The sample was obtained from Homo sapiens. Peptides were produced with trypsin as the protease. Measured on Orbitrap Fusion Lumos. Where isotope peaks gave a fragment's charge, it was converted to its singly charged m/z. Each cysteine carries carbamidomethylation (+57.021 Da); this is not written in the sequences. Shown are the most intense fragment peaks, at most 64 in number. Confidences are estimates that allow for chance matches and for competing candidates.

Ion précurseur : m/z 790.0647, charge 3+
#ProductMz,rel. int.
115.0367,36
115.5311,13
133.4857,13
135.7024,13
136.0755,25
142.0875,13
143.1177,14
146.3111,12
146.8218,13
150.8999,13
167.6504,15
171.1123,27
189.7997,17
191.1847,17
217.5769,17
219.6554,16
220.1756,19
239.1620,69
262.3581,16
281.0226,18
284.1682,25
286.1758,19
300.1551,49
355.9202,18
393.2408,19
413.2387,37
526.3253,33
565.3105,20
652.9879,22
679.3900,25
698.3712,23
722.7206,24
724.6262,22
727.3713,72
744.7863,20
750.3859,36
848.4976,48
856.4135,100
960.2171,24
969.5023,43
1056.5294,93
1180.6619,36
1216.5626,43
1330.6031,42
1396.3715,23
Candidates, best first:
1. AVELLGDIVQNCSLEDSQIEK[+8.0142]: 0.99
PTMs: a heavy SILAC label on K21
Molecular formula: C93[13C]6H166N24[15N]2O38S
Matched intensity: 46%
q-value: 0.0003
Species: Homo sapiens
Neutral mass: 2367.172 Da
Residues whose order the peaks leave open: A1-V2, G6-D7, I8-Q10, D16-I19, E20-K21
Fragment assignments:
143.12 a(2)
171.11 b(2)
284.17 y(2)
300.16 b(3)
413.24 b(4)
526.33 b(5)
698.37 b(7)
727.37 y(6)
856.41 y(7)
969.50 y(8)
1056.53 y(9)
1216.56 y(10)
1330.60 y(11)